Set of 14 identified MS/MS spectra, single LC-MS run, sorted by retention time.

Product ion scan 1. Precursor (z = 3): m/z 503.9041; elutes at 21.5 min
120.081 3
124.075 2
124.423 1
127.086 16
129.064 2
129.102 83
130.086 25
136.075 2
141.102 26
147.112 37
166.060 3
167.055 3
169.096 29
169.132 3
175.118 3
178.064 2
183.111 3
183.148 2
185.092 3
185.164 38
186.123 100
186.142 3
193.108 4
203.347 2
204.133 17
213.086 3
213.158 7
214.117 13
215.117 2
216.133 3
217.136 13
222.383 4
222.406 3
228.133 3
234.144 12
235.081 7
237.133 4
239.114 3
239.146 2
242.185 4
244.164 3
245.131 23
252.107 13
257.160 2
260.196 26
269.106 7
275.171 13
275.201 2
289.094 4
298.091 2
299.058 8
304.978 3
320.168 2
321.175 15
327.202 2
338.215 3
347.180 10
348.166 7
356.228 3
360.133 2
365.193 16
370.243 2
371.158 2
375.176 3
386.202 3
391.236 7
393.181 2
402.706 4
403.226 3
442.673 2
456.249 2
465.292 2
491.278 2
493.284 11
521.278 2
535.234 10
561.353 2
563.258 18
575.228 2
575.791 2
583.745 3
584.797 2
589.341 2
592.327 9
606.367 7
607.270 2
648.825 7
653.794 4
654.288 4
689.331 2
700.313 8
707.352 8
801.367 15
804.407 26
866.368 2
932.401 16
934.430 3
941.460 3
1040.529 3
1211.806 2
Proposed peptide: NVLNHMTHC[+57.0215]QAGK 99%
Precursor error: -4.8 ppm | Stretches of unproven order: N1-V2
Labelled peaks: 129.10 (y_1-H2O), 130.09 (y_1-NH3), 147.11 (y_1), 186.12 (a_2), 204.13 (y_2), 214.12 (b_2), 257.16 (y_3-H2O), 275.17 (y_3), 327.20 (b_3), 360.13 (int. C[+57.0215]QA), 365.19 (int. LNH), 386.20 (y_4-NH3), 403.23 (y_4), 535.23 (y_9 2+), 563.26 (y_5), 583.75 (y_10-NH3 2+), 653.79 (b_11 2+), 689.33 (y_12-H2O 2+), 700.31 (y_6), 801.37 (y_7), 932.40 (y_8)
Probable co-eluting peptide: VLKQVHPDTGISSK [z=3] - 213.16 (b_2), 234.14 (y_2), 321.18 (y_3), 491.28 (y_5), 592.33 (y_6), 707.35 (y_7), 804.41 (y_8), 941.46 (y_9), 1040.53 (y_10)

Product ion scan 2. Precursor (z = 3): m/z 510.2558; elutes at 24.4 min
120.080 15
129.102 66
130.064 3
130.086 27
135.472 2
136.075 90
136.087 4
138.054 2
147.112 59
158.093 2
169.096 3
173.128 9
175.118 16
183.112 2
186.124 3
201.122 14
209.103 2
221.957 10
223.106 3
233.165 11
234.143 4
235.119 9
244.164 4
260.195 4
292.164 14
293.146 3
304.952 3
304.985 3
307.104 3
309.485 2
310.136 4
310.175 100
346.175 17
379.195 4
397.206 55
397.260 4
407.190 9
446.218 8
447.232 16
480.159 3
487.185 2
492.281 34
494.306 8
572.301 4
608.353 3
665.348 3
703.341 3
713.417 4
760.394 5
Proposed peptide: KNVTEMAM[+15.9949]NPHIK 95%
Precursor error: -5.4 ppm | Stretches of unproven order: K1-E5, A7-M8, P10-H11
Labelled peaks: 129.10 (y_1-H2O), 130.09 (y_1-NH3), 147.11 (y_1), 260.20 (y_2), 494.31 (y_4), 572.30 (b_5), 608.35 (y_5), 703.34 (b_6)

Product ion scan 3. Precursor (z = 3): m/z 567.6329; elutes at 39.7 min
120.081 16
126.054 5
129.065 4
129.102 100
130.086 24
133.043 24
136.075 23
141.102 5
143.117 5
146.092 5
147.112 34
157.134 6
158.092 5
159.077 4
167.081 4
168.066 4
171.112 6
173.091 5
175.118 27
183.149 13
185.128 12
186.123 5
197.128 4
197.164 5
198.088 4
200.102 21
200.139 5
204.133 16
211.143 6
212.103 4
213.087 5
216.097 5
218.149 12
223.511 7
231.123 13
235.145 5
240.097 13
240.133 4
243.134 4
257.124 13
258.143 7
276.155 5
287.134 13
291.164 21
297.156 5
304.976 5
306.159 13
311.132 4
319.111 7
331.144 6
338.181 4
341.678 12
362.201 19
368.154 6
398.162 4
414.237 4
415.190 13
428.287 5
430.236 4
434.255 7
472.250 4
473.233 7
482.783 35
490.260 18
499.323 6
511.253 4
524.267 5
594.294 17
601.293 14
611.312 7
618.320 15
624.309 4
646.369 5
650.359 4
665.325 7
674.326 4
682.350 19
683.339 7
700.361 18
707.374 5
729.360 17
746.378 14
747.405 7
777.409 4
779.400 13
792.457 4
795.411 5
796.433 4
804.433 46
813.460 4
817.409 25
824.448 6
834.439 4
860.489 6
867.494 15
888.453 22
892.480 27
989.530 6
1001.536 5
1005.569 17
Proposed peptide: QSAQLTALAAQQQASGK 99%
Precursor error: -5.0 ppm | Stretches of unproven order: Q1-S2, L5-A7
Labelled peaks: 129.10 (y_1-H2O), 130.09 (y_1-NH3), 147.11 (y_1), 173.09 (y_4-NH3 2+), 186.12 (y_2-H2O), 198.09 (b_2-H2O), 204.13 (y_2), 216.10 (b_2), 287.13 (b_3), 291.16 (y_3), 362.20 (y_4), 398.16 (b_4-NH3), 415.19 (b_4), 472.25 (y_5-H2O), 473.23 (y_5-NH3), 490.26 (y_5), 511.25 (b_5-NH3), 601.29 (y_6-NH3), 611.31 (b_6-H2O), 618.32 (y_6), 682.35 (b_7-H2O), 683.34 (b_7-NH3), 700.36 (b_7), 729.36 (y_7-NH3), 746.38 (y_7), 817.41 (y_8), 888.45 (y_9), 1001.54 (y_10)

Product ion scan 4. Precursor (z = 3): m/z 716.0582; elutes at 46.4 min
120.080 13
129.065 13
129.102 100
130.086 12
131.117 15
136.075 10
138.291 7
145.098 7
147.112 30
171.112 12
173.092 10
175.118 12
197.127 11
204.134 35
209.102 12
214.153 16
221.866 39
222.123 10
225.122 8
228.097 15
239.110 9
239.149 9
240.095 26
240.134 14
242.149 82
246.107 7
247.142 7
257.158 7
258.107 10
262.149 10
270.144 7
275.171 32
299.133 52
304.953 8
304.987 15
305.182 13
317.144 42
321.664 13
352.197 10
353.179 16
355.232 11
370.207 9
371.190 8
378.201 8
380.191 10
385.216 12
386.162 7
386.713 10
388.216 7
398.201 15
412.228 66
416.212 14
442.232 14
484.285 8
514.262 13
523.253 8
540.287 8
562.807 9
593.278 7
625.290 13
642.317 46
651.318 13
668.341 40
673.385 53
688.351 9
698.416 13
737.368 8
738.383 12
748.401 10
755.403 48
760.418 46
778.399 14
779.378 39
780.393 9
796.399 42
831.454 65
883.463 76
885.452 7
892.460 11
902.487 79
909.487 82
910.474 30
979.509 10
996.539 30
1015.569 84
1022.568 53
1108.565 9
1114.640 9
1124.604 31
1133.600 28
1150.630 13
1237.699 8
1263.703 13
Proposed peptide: KQQEQLQLQLLQQQHAGK 99%
Precursor error: -5.9 ppm | Stretches of unproven order: K1-Q2
Labelled peaks: 120.08 (b_2-H2O 2+), 129.07 (int. AG), 129.10 (y_1-H2O), 130.09 (y_1-NH3), 147.11 (y_1), 204.13 (y_2), 209.10 (int. HA), 214.15 (int. QL-CO), 239.15 (b_2-H2O), 240.10 (int. QE-H2O), 240.13 (b_2-NH3), 242.15 (int. QL), 257.16 (b_2), 258.11 (int. QE), 275.17 (y_3), 321.66 (b_5 2+), 353.18 (int. EQL-H2O), 355.23 (int. LQL), 370.21 (int. QLQ), 371.19 (int. EQL), 378.20 (b_6 2+), 385.22 (b_3), 412.23 (y_4), 442.23 (b_7 2+), 514.26 (b_4), 523.25 (y_5-NH3), 540.29 (y_5), 562.81 (b_9 2+), 625.29 (b_5-NH3), 642.32 (b_5), 651.32 (y_6-NH3), 668.34 (y_6), 738.38 (b_6-NH3), 755.40 (b_6), 779.38 (y_7-NH3), 796.40 (y_7), 883.46 (b_7), 892.46 (y_8-NH3), 909.49 (y_8), 979.51 (b_8-NH3), 996.54 (b_8), 1022.57 (y_9), 1124.60 (b_9), 1133.60 (y_10-NH3), 1150.63 (y_10), 1237.70 (b_10), 1263.70 (y_11)

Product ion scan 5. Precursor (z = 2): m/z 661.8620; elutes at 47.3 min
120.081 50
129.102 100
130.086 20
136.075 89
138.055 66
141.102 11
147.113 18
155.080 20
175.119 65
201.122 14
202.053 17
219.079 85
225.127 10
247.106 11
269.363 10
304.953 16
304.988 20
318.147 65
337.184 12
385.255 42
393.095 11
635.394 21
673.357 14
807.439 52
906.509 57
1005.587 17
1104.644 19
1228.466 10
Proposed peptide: AM[+15.9949]VVVGDLHPLR 99%
Precursor error: -6.2 ppm | Stretches of unproven order: A1-M2, G6-D7, L8-H9, P10-L11
Labelled peaks: 155.08 (b_2-CH4SO), 175.12 (y_1), 219.08 (b_2), 318.15 (b_3), 385.26 (y_3), 635.39 (y_5), 807.44 (y_7), 906.51 (y_8), 1005.59 (y_9), 1104.64 (y_10)

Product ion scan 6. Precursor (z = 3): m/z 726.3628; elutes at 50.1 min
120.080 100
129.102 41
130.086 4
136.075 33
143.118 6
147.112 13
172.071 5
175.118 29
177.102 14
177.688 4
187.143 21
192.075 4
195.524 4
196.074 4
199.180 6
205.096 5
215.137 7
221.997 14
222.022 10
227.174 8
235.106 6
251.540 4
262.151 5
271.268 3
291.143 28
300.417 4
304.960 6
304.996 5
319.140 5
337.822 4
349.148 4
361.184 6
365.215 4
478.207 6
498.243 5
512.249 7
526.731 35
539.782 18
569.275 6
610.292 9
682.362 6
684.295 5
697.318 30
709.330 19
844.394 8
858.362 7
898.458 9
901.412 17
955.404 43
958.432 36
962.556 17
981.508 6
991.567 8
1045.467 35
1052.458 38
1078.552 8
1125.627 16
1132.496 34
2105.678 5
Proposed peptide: KVPPGLPSSVYPPSSGDSYSR 90%
Precursor error: -6.2 ppm | Stretches of unproven order: K1-V10, G16-D17, S18-Y19
Labelled peaks: 136.08 (imm Y), 175.12 (y_1), 262.15 (y_2), 365.22 (int. PPGL), 478.21 (y_9 2+), 512.25 (y_4), 526.73 (y_10 2+), 684.30 (y_6), 858.36 (y_8), 955.40 (y_9), 962.56 (b_10), 1052.46 (y_10), 1125.63 (b_11)

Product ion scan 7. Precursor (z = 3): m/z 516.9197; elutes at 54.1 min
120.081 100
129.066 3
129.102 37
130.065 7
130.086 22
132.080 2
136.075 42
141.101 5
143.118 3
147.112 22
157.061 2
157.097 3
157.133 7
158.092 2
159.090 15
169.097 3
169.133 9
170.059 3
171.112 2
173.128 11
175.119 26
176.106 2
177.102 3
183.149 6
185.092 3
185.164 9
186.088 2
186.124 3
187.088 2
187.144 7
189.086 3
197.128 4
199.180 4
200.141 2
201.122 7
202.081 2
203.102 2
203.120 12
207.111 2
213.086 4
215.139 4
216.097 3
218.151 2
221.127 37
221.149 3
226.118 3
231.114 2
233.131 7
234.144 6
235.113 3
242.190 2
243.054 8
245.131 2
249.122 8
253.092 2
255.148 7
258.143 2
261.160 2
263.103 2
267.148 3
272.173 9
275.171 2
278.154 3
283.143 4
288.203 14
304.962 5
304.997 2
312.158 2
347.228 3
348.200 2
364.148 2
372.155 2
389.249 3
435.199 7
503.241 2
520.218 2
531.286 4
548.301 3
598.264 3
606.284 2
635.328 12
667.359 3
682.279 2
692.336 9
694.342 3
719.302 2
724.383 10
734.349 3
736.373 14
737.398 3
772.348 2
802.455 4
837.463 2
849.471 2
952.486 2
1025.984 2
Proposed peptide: GGSSFYTLTSSNISK 99%
Precursor error: -6.1 ppm | Stretches of unproven order: G1-S3, S4-T7, S11-N12
Labelled peaks: 120.08 (imm F), 129.10 (y_1-H2O), 130.09 (y_1-NH3), 136.08 (imm Y), 147.11 (y_1), 202.08 (b_3), 234.14 (y_2), 347.23 (y_3), 548.30 (y_5), 635.33 (y_6), 682.28 (b_7-H2O), 736.37 (y_7), 849.47 (y_8)

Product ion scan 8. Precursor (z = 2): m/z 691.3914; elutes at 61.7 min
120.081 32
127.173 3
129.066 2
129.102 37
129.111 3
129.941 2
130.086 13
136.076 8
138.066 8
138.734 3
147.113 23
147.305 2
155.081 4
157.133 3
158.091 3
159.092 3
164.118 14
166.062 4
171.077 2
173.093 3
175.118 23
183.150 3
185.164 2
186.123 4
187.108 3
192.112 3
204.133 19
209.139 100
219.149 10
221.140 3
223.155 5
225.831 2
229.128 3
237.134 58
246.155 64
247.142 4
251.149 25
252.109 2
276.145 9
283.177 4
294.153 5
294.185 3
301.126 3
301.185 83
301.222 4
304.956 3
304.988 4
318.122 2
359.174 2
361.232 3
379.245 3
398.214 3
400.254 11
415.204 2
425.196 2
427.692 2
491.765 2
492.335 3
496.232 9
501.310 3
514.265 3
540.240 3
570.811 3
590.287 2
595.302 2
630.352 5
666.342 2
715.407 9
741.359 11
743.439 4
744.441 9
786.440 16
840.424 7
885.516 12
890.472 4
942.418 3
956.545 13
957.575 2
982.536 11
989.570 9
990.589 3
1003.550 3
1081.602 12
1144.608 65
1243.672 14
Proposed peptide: KIHLFDIDVPGK 99%
Precursor error: -6.0 ppm | Stretches of unproven order: K1-I2, F5-D8
Labelled peaks: 120.08 (imm F), 129.10 (y_1-H2O), 130.09 (y_1-NH3), 147.11 (y_1), 186.12 (y_2-H2O), 187.11 (y_2-NH3), 204.13 (y_2), 283.18 (y_3-H2O), 301.19 (y_3), 361.23 (b_3-H2O), 379.25 (b_3), 400.25 (y_4), 491.77 (b_8 2+), 492.34 (b_4), 570.81 (y_10 2+), 890.47 (y_8), 982.54 (b_8), 1003.55 (y_9), 1081.60 (b_9)
Probable co-eluting peptide: HVGMAVAGLLADAR [z=2] - 175.12 (y_1), 237.13 (b_2), 246.16 (y_2), 294.15 (b_3), 425.20 (b_4), 496.23 (b_5), 595.30 (b_6), 666.34 (b_7), 715.41 (y_7), 885.52 (y_9), 956.55 (y_10), 1144.61 (y_12)

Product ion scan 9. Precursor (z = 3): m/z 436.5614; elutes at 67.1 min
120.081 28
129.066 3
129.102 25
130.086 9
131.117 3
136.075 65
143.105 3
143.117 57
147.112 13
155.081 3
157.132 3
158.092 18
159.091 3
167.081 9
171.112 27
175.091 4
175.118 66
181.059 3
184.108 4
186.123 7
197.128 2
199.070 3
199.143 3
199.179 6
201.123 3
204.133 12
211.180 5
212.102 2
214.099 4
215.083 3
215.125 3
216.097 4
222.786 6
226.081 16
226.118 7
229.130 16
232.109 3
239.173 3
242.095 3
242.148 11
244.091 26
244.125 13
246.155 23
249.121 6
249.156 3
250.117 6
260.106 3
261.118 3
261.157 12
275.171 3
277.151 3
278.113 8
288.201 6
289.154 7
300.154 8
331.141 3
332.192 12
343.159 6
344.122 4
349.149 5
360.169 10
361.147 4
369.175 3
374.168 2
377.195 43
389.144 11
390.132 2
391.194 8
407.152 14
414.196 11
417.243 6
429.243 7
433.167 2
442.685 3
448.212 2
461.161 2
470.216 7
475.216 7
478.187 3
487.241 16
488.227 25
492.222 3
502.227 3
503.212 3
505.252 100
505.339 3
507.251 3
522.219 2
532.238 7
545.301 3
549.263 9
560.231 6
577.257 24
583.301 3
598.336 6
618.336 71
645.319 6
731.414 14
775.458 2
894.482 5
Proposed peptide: AVENYLIQMAR 99%
Precursor error: -6.1 ppm | Stretches of unproven order: A1-V2
Labelled peaks: 136.08 (imm Y), 143.12 (a_2), 158.09 (y_1-NH3), 171.11 (b_2), 175.12 (y_1), 216.10 (int. EN-CO), 226.08 (int. EN-H2O), 229.13 (y_2-NH3), 232.11 (int. QM-CO), 242.15 (int. IQ), 244.09 (int. EN), 246.16 (y_2), 250.12 (int. NY-CO), 260.11 (int. QM), 277.15 (int. YL), 278.11 (int. NY), 300.15 (b_3), 331.14 (int. QMA), 343.16 (int. VEN), 360.17 (y_3-NH3), 377.20 (y_3), 389.14 (int. ENY-H2O), 391.19 (int. NYL), 407.15 (int. ENY), 414.20 (b_4), 487.24 (y_4-H2O), 488.23 (y_4-NH3), 505.25 (y_4), 549.26 (a_5), 560.23 (b_5-NH3), 577.26 (b_5), 618.34 (y_5), 731.41 (y_6), 894.48 (y_7)

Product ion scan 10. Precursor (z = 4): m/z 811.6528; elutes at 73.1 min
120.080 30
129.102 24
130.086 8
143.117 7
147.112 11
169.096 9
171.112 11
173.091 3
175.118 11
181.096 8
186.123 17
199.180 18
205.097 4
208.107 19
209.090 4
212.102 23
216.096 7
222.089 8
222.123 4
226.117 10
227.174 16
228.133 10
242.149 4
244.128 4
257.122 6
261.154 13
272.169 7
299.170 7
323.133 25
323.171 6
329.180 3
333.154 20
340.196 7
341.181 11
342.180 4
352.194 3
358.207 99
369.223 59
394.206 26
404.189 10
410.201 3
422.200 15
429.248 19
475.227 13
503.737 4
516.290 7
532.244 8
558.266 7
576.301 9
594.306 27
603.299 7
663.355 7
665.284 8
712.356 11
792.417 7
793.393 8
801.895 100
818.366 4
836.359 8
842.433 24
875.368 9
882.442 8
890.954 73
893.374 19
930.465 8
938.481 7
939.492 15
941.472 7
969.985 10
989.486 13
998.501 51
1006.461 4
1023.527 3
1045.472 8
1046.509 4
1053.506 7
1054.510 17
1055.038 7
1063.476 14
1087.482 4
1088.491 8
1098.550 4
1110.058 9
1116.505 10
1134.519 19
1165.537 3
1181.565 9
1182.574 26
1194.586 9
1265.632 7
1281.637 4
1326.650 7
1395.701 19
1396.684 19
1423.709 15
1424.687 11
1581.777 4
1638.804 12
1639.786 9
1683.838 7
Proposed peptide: FGQAATMEGIGAIGGTPPAFNRPAPGAEFAPNK picked at isotope +1 90%
Stretches of unproven order: F1-G2, T6-E8, P18-R22, P23-A24, P25-E28
Labelled peaks: 120.08 (imm F), 129.10 (y_1-H2O), 130.09 (y_1-NH3), 143.12 (int. GI-CO), 147.11 (y_1), 169.10 (int. PA), 171.11 (int. GI), 173.09 (int. AT), 205.10 (b_2), 212.10 (int. PN), 216.10 (int. GGT), 226.12 (int. APG), 228.13 (int. GIG), 242.15 (int. IGA), 244.13 (y_2-NH3), 257.12 (int. GQA), 261.15 (y_2), 299.17 (int. GIGA), 323.17 (int. PAPG), 329.18 (int. IGGT), 333.15 (b_3), 340.20 (y_3-H2O), 341.18 (y_3-NH3), 358.21 (y_3), 394.21 (int. PAPGA), 404.19 (b_4), 429.25 (y_4), 475.23 (b_5), 558.27 (b_6-H2O), 576.30 (y_5), 594.31 (y_17 3+), 836.36 (b_8), 842.43 (y_16 2+), 875.37 (b_9-H2O), 882.44 (y_17-NH3 2+), 890.95 (y_17 2+), 893.37 (b_9), 930.47 (y_9), 941.47 (y_18 2+), 969.99 (y_19 2+), 989.49 (y_20-H2O 2+), 998.50 (y_20 2+), 1006.46 (b_10), 1045.47 (b_11-H2O), 1055.04 (y_21 2+), 1063.48 (b_11), 1098.55 (y_11), 1110.06 (y_23-H2O 2+), 1116.51 (b_12-H2O), 1134.52 (b_12), 1638.80 (b_18-H2O), 1639.79 (b_18-NH3), 1683.84 (y_16)

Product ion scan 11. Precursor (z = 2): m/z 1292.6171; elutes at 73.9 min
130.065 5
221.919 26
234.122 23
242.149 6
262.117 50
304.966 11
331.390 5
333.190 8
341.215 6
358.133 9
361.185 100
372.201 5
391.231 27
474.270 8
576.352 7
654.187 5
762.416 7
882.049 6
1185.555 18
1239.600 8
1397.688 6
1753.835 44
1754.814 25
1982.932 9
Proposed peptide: NFVIQGGDPTGTGTGGESFWGKPFK 90%
Precursor error: -7.6 ppm | Stretches of unproven order: N1-F2, G6-D8, P9-T12, G13-T14, G15-F19, G21-K22, P23-K25
Labelled peaks: 234.12 (a_2), 242.15 (int. IQ), 262.12 (b_2), 333.19 (a_3), 341.22 (int. VIQ), 358.13 (int. QGGD), 361.19 (b_3), 372.20 (int. WGK), 391.23 (y_3), 474.27 (b_4), 576.35 (y_5), 762.42 (y_6), 1239.60 (y_11), 1397.69 (y_13), 1753.84 (y_17), 1982.93 (y_20)

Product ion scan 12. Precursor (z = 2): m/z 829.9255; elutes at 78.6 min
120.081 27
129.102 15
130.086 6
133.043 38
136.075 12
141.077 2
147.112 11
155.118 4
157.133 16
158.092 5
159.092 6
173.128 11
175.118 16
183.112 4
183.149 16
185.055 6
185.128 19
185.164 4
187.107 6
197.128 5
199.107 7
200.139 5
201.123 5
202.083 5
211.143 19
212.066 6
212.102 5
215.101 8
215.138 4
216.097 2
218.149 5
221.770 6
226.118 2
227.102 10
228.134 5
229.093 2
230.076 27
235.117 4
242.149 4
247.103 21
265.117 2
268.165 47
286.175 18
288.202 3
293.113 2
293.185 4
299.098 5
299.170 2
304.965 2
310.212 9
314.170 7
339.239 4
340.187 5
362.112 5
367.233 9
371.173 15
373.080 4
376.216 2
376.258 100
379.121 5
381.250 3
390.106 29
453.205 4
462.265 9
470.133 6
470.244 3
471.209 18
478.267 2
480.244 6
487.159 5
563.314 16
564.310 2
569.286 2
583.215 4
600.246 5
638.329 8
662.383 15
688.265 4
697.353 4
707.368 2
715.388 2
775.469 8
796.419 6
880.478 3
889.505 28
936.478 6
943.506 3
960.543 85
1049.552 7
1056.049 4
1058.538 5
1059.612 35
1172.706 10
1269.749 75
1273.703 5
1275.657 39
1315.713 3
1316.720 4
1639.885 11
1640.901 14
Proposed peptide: DNC[+57.0215]PLVANLVTSSLR 99%
Precursor error: -5.6 ppm | Stretches of unproven order: D1-N2
Labelled peaks: 133.04 (imm C(cam)), 158.09 (y_1-NH3), 175.12 (y_1), 202.08 (a_2), 212.07 (b_2-H2O), 230.08 (b_2), 288.20 (y_2), 299.17 (int. ANL), 310.21 (int. PLV), 362.11 (a_3), 371.17 (int. C[+57.0215]PL), 373.08 (b_3-NH3), 381.25 (int. PLVA), 390.11 (b_3), 462.27 (y_4), 470.13 (b_4-NH3), 470.24 (int. C[+57.0215]PLV), 487.16 (b_4), 563.31 (y_5), 583.22 (b_5-NH3), 600.25 (b_5), 662.38 (y_6), 715.39 (y_13 2+), 775.47 (y_7), 889.51 (y_8), 960.54 (y_9), 1059.61 (y_10), 1172.71 (y_11), 1269.75 (y_12)
Probable co-eluting peptide: ALTVPELTQQVFDAK [z=2] - 147.11 (y_1), 185.13 (b_2), 218.15 (y_2), 286.18 (b_3), 480.24 (y_4), 707.37 (y_6), 936.48 (y_8), 1049.55 (y_9), 1275.66 (y_11)

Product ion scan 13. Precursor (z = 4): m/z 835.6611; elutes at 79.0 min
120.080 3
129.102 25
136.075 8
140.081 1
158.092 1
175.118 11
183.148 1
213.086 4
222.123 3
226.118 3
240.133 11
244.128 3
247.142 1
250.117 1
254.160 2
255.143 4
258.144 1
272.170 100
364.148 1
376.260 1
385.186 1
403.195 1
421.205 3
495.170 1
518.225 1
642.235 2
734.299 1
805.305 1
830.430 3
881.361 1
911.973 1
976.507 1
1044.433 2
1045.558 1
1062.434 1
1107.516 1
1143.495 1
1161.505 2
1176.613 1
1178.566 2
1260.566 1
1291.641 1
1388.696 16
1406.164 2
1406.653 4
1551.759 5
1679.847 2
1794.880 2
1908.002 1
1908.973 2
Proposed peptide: EKYDTDFYVLDKYPLAVRPFYTMPDPR 90%
Precursor error: -5.1 ppm | Stretches of unproven order: E1-K2, D4-Y8, L10-K12, P14-D25
Labelled peaks: 120.08 (imm F), 136.08 (imm Y), 158.09 (y_1-NH3), 175.12 (y_1), 213.09 (int. PD), 240.13 (b_2-H2O), 244.13 (int. DK), 254.16 (y_2-H2O), 255.14 (y_2-NH3), 258.14 (b_2), 272.17 (y_2), 364.15 (int. TDF), 403.20 (b_3-H2O), 421.21 (b_3), 495.17 (int. YDTD), 518.23 (b_4-H2O), 734.30 (b_6-H2O), 830.43 (y_14 2+), 881.36 (b_7-H2O), 911.97 (y_15 2+), 1044.43 (b_8-H2O), 1062.43 (b_8), 1143.50 (b_9-H2O), 1161.51 (b_9)

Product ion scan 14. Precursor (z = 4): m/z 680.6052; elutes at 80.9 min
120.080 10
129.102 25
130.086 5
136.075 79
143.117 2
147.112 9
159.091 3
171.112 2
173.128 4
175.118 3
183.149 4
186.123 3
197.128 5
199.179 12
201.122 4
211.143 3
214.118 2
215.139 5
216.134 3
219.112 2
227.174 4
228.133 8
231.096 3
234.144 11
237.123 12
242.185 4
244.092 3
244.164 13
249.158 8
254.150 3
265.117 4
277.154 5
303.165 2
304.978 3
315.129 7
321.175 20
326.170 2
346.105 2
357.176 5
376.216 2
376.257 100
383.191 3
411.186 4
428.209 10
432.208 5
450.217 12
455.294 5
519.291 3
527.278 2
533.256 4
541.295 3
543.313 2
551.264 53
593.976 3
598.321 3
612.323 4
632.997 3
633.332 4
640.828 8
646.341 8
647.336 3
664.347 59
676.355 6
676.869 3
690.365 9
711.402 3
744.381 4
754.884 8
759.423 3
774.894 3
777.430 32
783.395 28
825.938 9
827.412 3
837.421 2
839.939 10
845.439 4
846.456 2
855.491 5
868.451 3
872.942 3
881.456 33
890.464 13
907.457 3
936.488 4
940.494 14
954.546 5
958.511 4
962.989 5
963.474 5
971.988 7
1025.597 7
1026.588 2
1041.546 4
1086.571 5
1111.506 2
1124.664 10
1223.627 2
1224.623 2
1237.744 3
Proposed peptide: KLNVSSDTIQHGVEGLTYLLTESSK 99%
Precursor error: -5.8 ppm | Stretches of unproven order: K1-L2, N3-V4, S5-D7
Labelled peaks: 129.10 (y_1-H2O), 130.09 (y_1-NH3), 136.08 (imm Y), 143.12 (int. GL-CO), 147.11 (y_1), 171.11 (int. GL), 186.12 (int. NV-CO), 197.13 (int. TI-H2O), 199.18 (int. LL-CO), 214.12 (int. NV), 215.14 (int. TI), 216.13 (y_2-H2O), 227.17 (int. LL), 228.13 (int. LN), 231.10 (int. TE), 234.14 (y_2), 237.12 (int. TY-CO), 242.19 (b_2), 249.16 (int. YL-CO), 265.12 (int. TY), 277.15 (int. YL), 303.17 (y_3-H2O), 321.18 (y_3), 432.21 (y_4-H2O), 450.22 (y_4), 455.29 (b_4), 533.26 (y_5-H2O), 551.26 (y_5), 593.98 (b_17 3+), 612.32 (b_11 2+), 640.83 (b_12 2+), 646.34 (y_6-H2O), 664.35 (y_6), 676.36 (parent-NH3 4+), 690.37 (b_13 2+), 744.38 (b_7), 754.88 (b_14 2+), 759.42 (y_7-H2O), 777.43 (y_7), 783.40 (b_15 2+), 827.41 (b_8-H2O), 839.94 (b_16 2+), 845.44 (b_8), 872.94 (y_16-NH3 2+), 881.46 (y_16 2+), 890.46 (b_17 2+), 940.49 (y_8), 958.51 (b_9), 962.99 (b_18-H2O 2+), 963.47 (b_18-NH3 2+), 971.99 (b_18 2+), 1041.55 (y_9), 1086.57 (b_10), 1223.63 (b_11), 1224.62 (b_11 isotope)

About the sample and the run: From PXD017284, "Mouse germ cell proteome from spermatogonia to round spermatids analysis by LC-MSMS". organism=Mus musculus. Lysis in urea/thiourea/SDS buffer, DTT reduction, IAM alkylation, trypsin digestion; high-pH reversed-phase fractionation into five fractions; Ultimate 3000 nanoLC with Q Exactive HF data-dependent MS/MS. The sample: material: male germ cells; fraction: fraction 4. Digestion enzyme: trypsin. Run on Q Exactive HF, fragmented with HCD.